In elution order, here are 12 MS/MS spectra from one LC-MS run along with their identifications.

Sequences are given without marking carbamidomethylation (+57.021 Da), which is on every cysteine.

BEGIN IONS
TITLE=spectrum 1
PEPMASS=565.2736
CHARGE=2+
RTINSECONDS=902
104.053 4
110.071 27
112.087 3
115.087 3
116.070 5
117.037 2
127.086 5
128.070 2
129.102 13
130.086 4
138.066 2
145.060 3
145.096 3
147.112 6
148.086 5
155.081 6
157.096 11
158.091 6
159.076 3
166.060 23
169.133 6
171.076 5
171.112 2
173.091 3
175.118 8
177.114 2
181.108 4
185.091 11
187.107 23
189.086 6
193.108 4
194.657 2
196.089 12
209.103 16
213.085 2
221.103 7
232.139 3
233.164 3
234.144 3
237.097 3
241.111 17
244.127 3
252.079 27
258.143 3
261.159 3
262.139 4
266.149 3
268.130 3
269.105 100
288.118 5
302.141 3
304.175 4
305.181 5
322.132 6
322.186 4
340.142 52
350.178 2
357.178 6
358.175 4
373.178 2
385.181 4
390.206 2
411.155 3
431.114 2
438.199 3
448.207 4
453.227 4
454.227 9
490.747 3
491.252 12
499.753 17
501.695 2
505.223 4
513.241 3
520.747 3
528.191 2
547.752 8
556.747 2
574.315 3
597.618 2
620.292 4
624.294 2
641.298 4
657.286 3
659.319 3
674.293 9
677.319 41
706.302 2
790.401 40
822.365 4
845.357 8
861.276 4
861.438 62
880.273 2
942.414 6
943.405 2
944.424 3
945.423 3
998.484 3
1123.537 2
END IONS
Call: MHAIGETASGR (high)
Precursor error: -1.7 ppm
Matched intensity: 57%
Peaks accounted for: {"104.053": "imm M", "110.071": "imm H", "112.087": "imm R-17", "145.060": "SG internal", "145.096": "TA-28 internal", "155.081": "TA-18 internal", "158.091": "y1-17", "159.076": "AS internal", "171.112": "IG internal", "173.091": "TA internal", "175.118": "y1", "181.108": "HA-28 internal", "209.103": "HA internal", "232.139": "y2", "241.111": "a2", "269.105": "b2", "288.118": "GET internal", "302.141": "y3-17", "322.132": "b3-18", "322.186": "HAI internal", "340.142": "b3", "373.178": "y4-17", "390.206": "y4", "453.227": "b4", "490.747": "y10-18^2", "491.252": "y5", "499.753": "y10^2", "620.292": "y6", "677.319": "y7", "790.401": "y8", "861.438": "y9", "998.484": "y10"}

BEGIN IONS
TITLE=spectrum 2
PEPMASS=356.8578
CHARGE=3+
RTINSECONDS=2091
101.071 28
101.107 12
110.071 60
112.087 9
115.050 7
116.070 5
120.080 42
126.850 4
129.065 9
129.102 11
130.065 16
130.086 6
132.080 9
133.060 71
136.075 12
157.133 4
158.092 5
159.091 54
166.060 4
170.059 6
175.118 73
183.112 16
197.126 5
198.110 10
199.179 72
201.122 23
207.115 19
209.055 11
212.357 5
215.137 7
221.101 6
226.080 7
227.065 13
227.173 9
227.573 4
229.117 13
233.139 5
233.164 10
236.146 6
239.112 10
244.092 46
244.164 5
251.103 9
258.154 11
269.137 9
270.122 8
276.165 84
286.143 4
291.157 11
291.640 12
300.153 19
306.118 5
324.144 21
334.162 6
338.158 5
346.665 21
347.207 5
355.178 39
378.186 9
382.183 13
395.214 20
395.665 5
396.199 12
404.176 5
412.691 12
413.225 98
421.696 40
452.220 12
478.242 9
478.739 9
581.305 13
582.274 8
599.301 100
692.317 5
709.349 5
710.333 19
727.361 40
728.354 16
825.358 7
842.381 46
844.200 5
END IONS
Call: IIDQWHTR (high)
Precursor error: +0.3 ppm
Matched intensity: 69%
Peaks accounted for: {"101.071": "imm Q", "110.071": "imm H", "112.087": "imm R-17", "158.092": "y1-17", "159.091": "imm W", "175.118": "y1", "198.110": "y3-18^2", "199.179": "a2", "201.122": "ID-28 internal", "207.115": "y3^2", "221.101": "HT-18 internal", "227.173": "b2", "229.117": "ID internal", "239.112": "HT internal", "244.092": "DQ internal", "258.154": "y2-18", "276.165": "y2", "291.640": "y4-17^2", "300.153": "y4^2", "324.144": "WH internal", "355.178": "y5-18^2", "395.214": "y3-18", "396.199": "y3-17", "412.691": "y6-18^2", "413.225": "y3", "421.696": "y6^2", "478.242": "y7^2", "478.739": "y7^2 M+1", "582.274": "y4-17", "599.301": "y4", "709.349": "y5-18", "710.333": "y5-17", "727.361": "y5", "825.358": "y6-17", "842.381": "y6"}

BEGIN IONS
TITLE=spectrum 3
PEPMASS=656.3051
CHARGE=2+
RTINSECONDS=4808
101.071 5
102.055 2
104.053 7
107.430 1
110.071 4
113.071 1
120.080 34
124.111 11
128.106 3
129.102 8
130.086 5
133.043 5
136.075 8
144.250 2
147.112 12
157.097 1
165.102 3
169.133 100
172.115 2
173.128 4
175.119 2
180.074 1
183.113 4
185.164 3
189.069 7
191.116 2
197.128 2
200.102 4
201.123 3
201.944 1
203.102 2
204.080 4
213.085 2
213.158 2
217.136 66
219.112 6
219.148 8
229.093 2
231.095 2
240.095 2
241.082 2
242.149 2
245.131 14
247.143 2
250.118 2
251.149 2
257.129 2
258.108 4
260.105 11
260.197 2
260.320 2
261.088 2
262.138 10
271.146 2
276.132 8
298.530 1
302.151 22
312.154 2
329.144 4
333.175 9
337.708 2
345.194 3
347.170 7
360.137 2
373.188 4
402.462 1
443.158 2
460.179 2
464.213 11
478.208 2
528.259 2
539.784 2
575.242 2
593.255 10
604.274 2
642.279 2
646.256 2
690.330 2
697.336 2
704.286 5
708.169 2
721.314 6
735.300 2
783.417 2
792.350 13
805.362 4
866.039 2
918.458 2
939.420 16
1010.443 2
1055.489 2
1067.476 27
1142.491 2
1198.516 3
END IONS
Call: LMGAFAQEMADK (high)
Precursor error: -3.2 ppm
Matched intensity: 58%
Peaks accounted for: {"101.071": "imm Q", "102.055": "imm E", "104.053": "imm M", "120.080": "imm F", "129.102": "y1-18", "130.086": "y1-17", "147.112": "y1", "189.069": "MG internal", "191.116": "AF-28 internal", "200.102": "AQ internal", "217.136": "a2", "219.112": "AF internal", "240.095": "QE-18 internal", "245.131": "b2", "258.108": "QE internal", "260.105": "MGA internal", "261.088": "EM internal", "262.138": "y2", "276.132": "GAF internal", "302.151": "b3", "329.144": "AQE internal", "333.175": "y3", "345.194": "a4", "347.170": "FAQ internal", "373.188": "b4", "464.213": "y4", "575.242": "y5-18", "593.255": "y5", "704.286": "y6-17", "721.314": "y6", "792.350": "y7", "939.420": "y8", "1067.476": "y10", "1198.516": "y11"}

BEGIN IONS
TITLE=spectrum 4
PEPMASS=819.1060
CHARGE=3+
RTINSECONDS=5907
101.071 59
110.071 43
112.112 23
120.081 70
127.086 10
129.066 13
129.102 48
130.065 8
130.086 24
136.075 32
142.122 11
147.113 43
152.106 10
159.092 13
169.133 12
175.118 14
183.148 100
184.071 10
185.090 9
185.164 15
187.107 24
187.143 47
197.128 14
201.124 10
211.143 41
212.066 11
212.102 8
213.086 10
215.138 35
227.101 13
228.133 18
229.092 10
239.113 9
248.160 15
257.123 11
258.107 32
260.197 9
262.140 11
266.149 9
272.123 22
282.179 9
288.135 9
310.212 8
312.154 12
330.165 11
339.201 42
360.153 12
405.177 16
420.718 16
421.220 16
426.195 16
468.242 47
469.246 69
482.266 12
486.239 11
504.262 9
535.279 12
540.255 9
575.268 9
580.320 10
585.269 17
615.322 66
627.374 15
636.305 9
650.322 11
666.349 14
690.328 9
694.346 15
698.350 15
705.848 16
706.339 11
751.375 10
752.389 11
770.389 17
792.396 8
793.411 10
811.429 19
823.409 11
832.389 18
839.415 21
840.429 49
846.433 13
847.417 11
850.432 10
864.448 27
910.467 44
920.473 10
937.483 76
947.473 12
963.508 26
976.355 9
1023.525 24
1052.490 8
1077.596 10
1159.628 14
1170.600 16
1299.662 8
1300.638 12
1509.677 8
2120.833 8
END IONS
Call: LTIDNHVAVLTLNNPPAHTWTK (fairly high)
Precursor error: -2.3 ppm
Matched intensity: 37%
Peaks accounted for: {"110.071": "imm H", "129.102": "y1-18", "130.086": "y1-17", "147.113": "y1", "159.092": "imm W", "187.143": "a2", "197.128": "b2-18", "215.138": "b2", "248.160": "y2", "266.149": "PPA internal", "310.212": "b3-18", "312.154": "TID-18 internal", "330.165": "TID internal", "420.718": "y7^2", "421.220": "y7^2 M+1", "469.246": "y8^2", "482.266": "b9^2", "535.279": "y4", "540.255": "b5-17", "580.320": "b11-18^2", "666.349": "a6", "690.328": "PPAHTW internal", "694.346": "b6", "793.411": "b7", "823.409": "y7-17", "840.429": "y7", "846.433": "b8-18", "847.417": "b8-17", "864.448": "b8", "920.473": "y8-17", "937.483": "y8", "963.508": "b9", "1159.628": "b11-18"}

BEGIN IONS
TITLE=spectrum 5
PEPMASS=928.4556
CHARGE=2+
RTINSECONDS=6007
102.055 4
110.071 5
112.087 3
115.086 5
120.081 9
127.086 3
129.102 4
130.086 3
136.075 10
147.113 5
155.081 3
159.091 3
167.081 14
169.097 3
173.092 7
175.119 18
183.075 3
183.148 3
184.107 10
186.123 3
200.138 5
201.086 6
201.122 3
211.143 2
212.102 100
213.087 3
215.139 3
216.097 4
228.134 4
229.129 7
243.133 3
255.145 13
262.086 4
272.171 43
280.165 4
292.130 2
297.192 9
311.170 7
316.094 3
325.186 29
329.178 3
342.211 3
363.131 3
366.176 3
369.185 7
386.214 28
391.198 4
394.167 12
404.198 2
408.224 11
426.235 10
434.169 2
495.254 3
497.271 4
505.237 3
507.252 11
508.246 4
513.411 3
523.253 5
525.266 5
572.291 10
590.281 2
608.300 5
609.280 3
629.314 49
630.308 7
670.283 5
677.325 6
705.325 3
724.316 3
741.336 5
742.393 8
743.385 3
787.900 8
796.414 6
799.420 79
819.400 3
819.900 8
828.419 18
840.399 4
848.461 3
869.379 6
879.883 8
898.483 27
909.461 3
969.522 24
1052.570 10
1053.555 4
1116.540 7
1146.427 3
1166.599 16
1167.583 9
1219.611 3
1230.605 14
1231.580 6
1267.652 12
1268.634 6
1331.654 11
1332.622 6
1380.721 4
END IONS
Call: EAPNLTNM[Oxidation]AVGLGWNPR (high)
Precursor error: -4.3 ppm
Matched intensity: 71%
Peaks accounted for: {"102.055": "a1", "112.087": "imm R-17", "159.091": "imm W", "169.097": "AP internal", "173.092": "a2", "175.119": "y1", "183.075": "b2-18", "184.107": "PN-28 internal", "200.138": "NL-28 internal", "201.086": "b2", "212.102": "PN internal", "215.139": "LT internal", "216.097": "TN internal", "228.134": "NL internal", "255.145": "y2-17", "262.086": "NM[Oxidation] internal", "272.171": "y2", "311.170": "NLT-18 internal", "325.186": "PNL internal", "329.178": "NLT internal", "363.131": "TNM[Oxidation] internal", "369.185": "y3-17", "386.214": "y3", "394.167": "b4-18", "426.235": "PNLT internal", "434.169": "TNM[Oxidation]A internal", "497.271": "a5", "507.252": "b5-18", "508.246": "b5-17", "525.266": "b5", "572.291": "y4", "608.300": "b6-18", "609.280": "b6-17", "629.314": "y5", "742.393": "y6", "796.414": "y15-64^2", "799.420": "y7", "819.900": "y15-17^2", "828.419": "y15^2", "869.379": "b8-18", "898.483": "y8", "969.522": "y9", "1166.599": "y11-64", "1230.605": "y11", "1267.652": "y12-64", "1331.654": "y12"}

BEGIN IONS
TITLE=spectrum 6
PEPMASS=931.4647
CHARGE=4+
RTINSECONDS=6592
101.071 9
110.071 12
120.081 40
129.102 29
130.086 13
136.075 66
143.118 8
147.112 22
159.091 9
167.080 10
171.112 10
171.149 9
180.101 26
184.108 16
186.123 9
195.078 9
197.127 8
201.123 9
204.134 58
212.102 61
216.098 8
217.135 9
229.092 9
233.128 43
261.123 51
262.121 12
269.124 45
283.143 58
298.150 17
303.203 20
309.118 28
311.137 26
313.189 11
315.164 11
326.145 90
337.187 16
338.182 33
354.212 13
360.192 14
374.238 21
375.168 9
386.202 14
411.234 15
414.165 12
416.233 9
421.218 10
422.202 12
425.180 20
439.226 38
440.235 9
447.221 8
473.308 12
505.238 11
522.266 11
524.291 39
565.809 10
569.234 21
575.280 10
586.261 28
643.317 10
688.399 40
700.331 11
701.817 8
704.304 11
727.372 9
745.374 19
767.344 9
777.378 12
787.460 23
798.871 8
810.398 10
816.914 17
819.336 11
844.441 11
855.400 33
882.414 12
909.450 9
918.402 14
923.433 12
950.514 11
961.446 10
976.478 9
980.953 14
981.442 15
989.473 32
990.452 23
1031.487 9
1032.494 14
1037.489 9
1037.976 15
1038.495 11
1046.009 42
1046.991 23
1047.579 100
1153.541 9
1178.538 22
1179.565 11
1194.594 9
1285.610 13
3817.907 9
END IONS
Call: YFNPIGAHHTGTIGENPNGIPNNLM[Oxidation]PYVSQVAVGK (fairly high)
Precursor error: -0.4 ppm
Matched intensity: 56%
Peaks accounted for: {"101.071": "imm Q", "110.071": "imm H", "120.081": "imm F", "129.102": "y1-18", "130.086": "y1-17", "136.075": "imm Y", "147.112": "y1", "186.123": "y2-18", "204.134": "y2", "269.124": "PNG internal", "283.143": "a2", "303.203": "y3", "311.137": "b2", "315.164": "VSQ internal", "326.145": "NPN internal", "360.192": "PYV internal", "374.238": "y4", "375.168": "NLM[Oxidation] internal", "386.202": "SQVA internal", "425.180": "b3", "439.226": "IPNN internal", "447.221": "PYVS internal", "473.308": "y5", "524.291": "y10^2", "575.280": "PYVSQ internal", "586.261": "PNNLM[Oxidation] internal", "688.399": "y7", "745.374": "b7-18", "787.460": "y8", "816.914": "y15^2", "855.400": "b16^2", "882.414": "b8-18", "950.514": "y9", "980.953": "b19-17^2", "989.473": "b19^2", "1037.489": "b9", "1038.495": "b9 M+1", "1046.009": "b20^2", "1047.579": "y10", "1178.538": "b11-17"}

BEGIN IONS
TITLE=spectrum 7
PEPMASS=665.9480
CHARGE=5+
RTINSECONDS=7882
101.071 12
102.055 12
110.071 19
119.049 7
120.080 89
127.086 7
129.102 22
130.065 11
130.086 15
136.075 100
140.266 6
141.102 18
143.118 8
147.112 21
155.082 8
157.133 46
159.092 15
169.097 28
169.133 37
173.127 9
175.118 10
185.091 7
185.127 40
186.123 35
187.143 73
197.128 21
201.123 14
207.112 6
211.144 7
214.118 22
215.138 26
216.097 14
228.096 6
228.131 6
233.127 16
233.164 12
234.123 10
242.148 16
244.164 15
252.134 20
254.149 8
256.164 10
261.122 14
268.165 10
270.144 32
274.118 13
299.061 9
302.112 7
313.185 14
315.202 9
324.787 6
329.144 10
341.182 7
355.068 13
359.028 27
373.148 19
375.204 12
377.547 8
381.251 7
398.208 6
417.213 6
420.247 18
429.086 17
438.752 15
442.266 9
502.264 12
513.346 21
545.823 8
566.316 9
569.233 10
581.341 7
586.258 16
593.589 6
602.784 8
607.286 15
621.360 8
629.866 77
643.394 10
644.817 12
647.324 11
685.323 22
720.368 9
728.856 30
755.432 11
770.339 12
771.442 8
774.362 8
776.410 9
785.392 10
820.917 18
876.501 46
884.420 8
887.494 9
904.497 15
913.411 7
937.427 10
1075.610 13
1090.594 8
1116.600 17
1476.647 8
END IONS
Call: NVDWAVPYLQGYTNYSPVPATLPEHPLRK (fairly high)
Precursor error: +3.1 ppm
Matched intensity: 38%
Peaks accounted for: {"101.071": "imm Q", "102.055": "imm E", "110.071": "imm H", "129.102": "y1-18", "130.086": "y1-17", "136.075": "imm Y", "147.112": "y1", "159.092": "imm W", "186.123": "a2", "214.118": "b2", "252.134": "PAT-18 internal", "268.165": "AVP internal", "270.144": "PAT internal", "329.144": "b3", "373.148": "DWA internal", "420.247": "y11^3", "438.752": "y7^2", "502.264": "PYLQ internal", "513.346": "y4", "545.823": "y9^2", "569.233": "b5-17", "581.341": "y10^2", "586.258": "b5", "621.360": "y11-17^2", "629.866": "y11^2", "685.323": "b6", "771.442": "y14^2", "876.501": "y7"}

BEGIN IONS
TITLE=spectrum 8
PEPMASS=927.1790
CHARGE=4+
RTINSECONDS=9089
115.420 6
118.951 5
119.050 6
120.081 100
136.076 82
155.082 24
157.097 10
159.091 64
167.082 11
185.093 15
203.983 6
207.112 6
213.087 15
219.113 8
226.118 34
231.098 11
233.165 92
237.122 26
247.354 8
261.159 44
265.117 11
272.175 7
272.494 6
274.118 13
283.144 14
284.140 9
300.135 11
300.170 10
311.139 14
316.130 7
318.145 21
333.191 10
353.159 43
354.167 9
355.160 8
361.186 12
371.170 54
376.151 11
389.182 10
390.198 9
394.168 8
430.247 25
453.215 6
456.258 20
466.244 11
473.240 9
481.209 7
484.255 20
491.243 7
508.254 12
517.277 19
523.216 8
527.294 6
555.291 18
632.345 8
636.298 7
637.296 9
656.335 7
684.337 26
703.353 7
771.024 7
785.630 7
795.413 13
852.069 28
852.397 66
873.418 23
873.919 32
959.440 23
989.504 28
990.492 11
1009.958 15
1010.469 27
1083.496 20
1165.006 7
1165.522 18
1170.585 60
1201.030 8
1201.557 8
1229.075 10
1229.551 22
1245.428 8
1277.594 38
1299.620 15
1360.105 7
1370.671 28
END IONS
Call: FLETYFSTYPGAYFTGDGALRDEDGHYWITGR (fairly high)
Precursor error: +0.6 ppm
Matched intensity: 52%
Peaks accounted for: {"120.081": "imm F", "136.076": "imm Y", "159.091": "imm W", "226.118": "PGA internal", "233.165": "a2", "261.159": "b2", "318.145": "YPG internal", "333.191": "y3", "389.182": "YPGA internal", "390.198": "b3", "456.258": "ALRD internal", "473.240": "b4-18", "491.243": "b4", "632.345": "y5", "636.298": "b5-18", "637.296": "PGAYFT internal", "795.413": "y6", "852.069": "y23^3", "852.397": "y23^3 M+1", "873.418": "y15^2", "873.919": "y15^2 M+1", "959.440": "y17^2", "989.504": "y8", "1009.958": "y18^2", "1010.469": "y18^2 M+1", "1083.496": "y19^2", "1229.075": "y22^2", "1277.594": "y23^2"}

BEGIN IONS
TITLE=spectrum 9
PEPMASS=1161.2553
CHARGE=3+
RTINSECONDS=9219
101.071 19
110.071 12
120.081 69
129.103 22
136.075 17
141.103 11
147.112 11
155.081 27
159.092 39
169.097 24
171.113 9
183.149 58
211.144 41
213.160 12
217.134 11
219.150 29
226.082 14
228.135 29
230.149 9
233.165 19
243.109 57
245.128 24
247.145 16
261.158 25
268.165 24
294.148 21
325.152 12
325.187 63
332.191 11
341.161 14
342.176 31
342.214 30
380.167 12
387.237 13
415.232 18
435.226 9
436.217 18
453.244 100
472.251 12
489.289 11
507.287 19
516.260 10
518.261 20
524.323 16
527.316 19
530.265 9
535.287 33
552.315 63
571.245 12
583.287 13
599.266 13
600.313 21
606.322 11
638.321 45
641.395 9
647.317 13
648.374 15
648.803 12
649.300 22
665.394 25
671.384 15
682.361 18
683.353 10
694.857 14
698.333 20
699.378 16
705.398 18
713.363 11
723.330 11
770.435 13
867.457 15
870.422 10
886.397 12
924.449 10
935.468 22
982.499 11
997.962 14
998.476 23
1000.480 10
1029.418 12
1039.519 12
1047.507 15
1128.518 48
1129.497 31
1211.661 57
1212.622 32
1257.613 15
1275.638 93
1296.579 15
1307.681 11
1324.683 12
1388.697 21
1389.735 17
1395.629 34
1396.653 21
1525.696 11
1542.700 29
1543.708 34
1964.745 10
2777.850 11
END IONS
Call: VFDSTAQHGGQPAVFPLNQVIPGWTEGLQLM[Oxidation]K (fairly high)
Precursor error: -1.7 ppm
Matched intensity: 52%
Peaks accounted for: {"101.071": "imm Q", "110.071": "imm H", "120.081": "imm F", "129.103": "y1-18", "147.112": "y1", "159.092": "imm W", "219.150": "a2", "230.149": "y2-64", "243.109": "GGQ internal", "247.145": "b2", "268.165": "PAV internal", "294.148": "y2", "325.187": "PLN internal", "341.161": "PGW internal", "342.176": "NQV internal", "380.167": "QHGG internal", "415.232": "PAVF internal", "453.244": "PLNQ internal", "472.251": "FPLN internal", "518.261": "y4-17", "535.287": "y4", "552.315": "PLNQV internal", "571.245": "PGWTE internal", "606.322": "y11-64^2", "638.321": "y11^2", "641.395": "y6-64", "648.374": "y5", "648.803": "b13^2", "665.394": "PLNQVI internal", "694.857": "y12^2", "698.333": "b14^2", "705.398": "y6", "770.435": "y7-64", "886.397": "b8", "935.468": "y8", "1047.507": "b20^2", "1128.518": "b11", "1257.613": "y11-18", "1275.638": "y11", "1296.579": "b13", "1324.683": "b25^2", "1388.697": "y12", "1525.696": "b15-17"}

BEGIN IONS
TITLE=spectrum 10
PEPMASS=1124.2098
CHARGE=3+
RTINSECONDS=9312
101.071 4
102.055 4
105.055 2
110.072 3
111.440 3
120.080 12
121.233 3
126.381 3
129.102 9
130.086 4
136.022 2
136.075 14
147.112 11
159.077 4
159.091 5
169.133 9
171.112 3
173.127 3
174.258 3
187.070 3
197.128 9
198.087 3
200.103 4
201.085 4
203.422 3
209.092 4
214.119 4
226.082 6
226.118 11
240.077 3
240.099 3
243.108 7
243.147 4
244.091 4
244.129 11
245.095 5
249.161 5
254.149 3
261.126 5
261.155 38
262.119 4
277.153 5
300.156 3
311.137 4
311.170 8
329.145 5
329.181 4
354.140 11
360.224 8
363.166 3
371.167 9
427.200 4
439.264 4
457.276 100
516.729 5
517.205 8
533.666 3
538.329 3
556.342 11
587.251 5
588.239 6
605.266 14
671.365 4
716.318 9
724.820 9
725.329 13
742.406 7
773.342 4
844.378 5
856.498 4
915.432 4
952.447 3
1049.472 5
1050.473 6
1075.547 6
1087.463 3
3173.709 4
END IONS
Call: QNQYAPM[Oxidation]SIAEQAAVIYASNEGYLADVPVNK (fairly high)
Precursor error: -3.3 ppm
Matched intensity: 70%
Peaks accounted for: {"101.071": "a1", "102.055": "imm E", "129.102": "y1-18", "130.086": "y1-17", "136.075": "imm Y", "147.112": "y1", "159.077": "AS internal", "169.133": "VP-28 internal", "171.112": "AV internal", "187.070": "EG internal", "197.128": "VP internal", "200.103": "QA internal", "201.085": "AE internal", "214.119": "VN internal", "226.082": "b2-17", "243.108": "b2", "244.091": "NE internal", "244.129": "y2-17", "245.095": "PM[Oxidation] internal", "249.161": "IY-28 internal", "261.155": "y2", "277.153": "IY internal", "300.156": "LAD internal", "311.137": "AEQ-18 internal", "311.170": "PVN internal", "329.145": "AEQ internal", "354.140": "b3-17", "360.224": "y3", "363.166": "QYA internal", "371.167": "b3", "439.264": "y4-18", "457.276": "y4", "517.205": "b4-17", "556.342": "y5", "587.251": "b5-18", "588.239": "b5-17", "605.266": "b5", "671.365": "y6", "742.406": "y7", "1049.472": "b9", "1050.473": "b9 M+1"}

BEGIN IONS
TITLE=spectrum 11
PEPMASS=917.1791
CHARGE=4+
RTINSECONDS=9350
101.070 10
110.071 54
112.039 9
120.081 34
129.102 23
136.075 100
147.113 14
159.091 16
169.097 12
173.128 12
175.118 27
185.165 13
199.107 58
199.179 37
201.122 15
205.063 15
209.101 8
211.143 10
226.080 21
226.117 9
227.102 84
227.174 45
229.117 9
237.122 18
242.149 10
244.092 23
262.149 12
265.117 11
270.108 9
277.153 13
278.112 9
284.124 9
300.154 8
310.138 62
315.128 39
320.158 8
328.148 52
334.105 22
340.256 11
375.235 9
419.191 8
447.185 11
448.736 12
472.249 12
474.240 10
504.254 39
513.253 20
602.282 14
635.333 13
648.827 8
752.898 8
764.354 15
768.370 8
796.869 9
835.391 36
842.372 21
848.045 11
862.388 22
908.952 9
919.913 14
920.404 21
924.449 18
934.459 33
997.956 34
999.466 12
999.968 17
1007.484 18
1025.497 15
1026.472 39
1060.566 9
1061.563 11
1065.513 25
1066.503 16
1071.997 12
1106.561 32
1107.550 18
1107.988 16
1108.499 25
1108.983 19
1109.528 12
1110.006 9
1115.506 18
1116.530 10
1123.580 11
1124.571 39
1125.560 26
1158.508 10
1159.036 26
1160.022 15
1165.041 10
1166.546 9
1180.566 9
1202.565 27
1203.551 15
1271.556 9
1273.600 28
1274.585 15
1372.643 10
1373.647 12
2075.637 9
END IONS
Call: M[Oxidation]GELGLHGITVPETYGGVDMGYVAHMVAMEEISR (high)
Precursor error: -4.4 ppm
Matched intensity: 50%
Peaks accounted for: {"110.071": "imm H", "136.075": "imm Y", "175.118": "y1", "205.063": "b2", "262.149": "y2", "270.108": "b3-64", "278.112": "YGG internal", "300.154": "GEL internal", "310.138": "PET-18 internal", "320.158": "GYV internal", "328.148": "PET internal", "334.105": "b3", "375.235": "y3", "419.191": "a4", "447.185": "b4", "504.254": "b10-18^2", "513.253": "b10^2", "764.354": "y6", "768.370": "y13^2", "796.869": "y14^2", "835.391": "y7", "848.045": "y23^3", "862.388": "y15^2", "919.913": "y16^2", "924.449": "b9", "934.459": "y8", "997.956": "y18^2", "1007.484": "b10-18", "1025.497": "b10", "1026.472": "y19^2", "1060.566": "b11-64", "1061.563": "b11-64 M+1", "1065.513": "y9", "1106.561": "b11-18", "1107.988": "y20^2", "1108.499": "y20^2 M+1", "1124.571": "b11", "1158.508": "y21^2", "1202.565": "y10", "1271.556": "y23^2", "1273.600": "y11", "1372.643": "y12", "1373.647": "y12 M+1"}

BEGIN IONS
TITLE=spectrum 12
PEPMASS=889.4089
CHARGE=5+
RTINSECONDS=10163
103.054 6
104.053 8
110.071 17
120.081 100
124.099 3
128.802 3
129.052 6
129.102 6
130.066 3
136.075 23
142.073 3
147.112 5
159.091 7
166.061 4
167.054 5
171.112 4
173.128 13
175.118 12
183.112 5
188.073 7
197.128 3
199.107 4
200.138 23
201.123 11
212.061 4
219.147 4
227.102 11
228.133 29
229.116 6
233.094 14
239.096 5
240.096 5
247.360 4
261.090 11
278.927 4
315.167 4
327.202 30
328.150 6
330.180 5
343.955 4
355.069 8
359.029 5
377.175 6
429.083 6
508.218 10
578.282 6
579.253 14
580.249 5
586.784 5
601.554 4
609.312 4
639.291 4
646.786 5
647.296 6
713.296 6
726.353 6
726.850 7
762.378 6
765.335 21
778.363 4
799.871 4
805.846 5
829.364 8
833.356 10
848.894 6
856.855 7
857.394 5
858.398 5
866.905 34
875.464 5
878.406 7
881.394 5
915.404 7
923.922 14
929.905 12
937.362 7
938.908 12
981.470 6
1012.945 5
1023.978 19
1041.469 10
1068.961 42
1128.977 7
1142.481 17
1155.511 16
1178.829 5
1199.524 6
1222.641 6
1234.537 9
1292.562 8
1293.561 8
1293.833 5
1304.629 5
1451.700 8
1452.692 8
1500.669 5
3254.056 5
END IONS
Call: MEPDRGFPQAASAHDTFYDFISLNPETLHNYLWAMSDR (fairly high)
Precursor error: -1.8 ppm
Matched intensity: 63%
Peaks accounted for: {"104.053": "imm M", "110.071": "imm H", "120.081": "imm F", "136.075": "imm Y", "159.091": "imm W", "173.128": "IS-28 internal", "175.118": "y1", "183.112": "IS-18 internal", "199.107": "EP-28 internal", "200.138": "LN-28 internal", "201.123": "IS internal", "227.102": "EP internal", "228.133": "LN internal", "233.094": "a2", "261.090": "b2", "315.167": "SLN internal", "328.150": "PET internal", "377.175": "y3", "508.218": "y4", "578.282": "y14^3", "579.253": "y5", "646.786": "y10^2", "765.335": "y6", "805.846": "b15^2", "833.356": "b7", "858.398": "y14-17^2", "866.905": "y14^2", "878.406": "y7", "915.404": "y15-17^2", "923.922": "y15^2", "929.905": "b17^2", "1023.978": "y17^2", "1041.469": "y8", "1068.961": "b19^2", "1142.481": "b20^2", "1155.511": "y9", "1292.562": "y10", "1293.561": "y10 M+1"}

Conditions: Peptides were generated by digestion with trypsin. Which instrument and fragmentation? Q Exactive and HCD.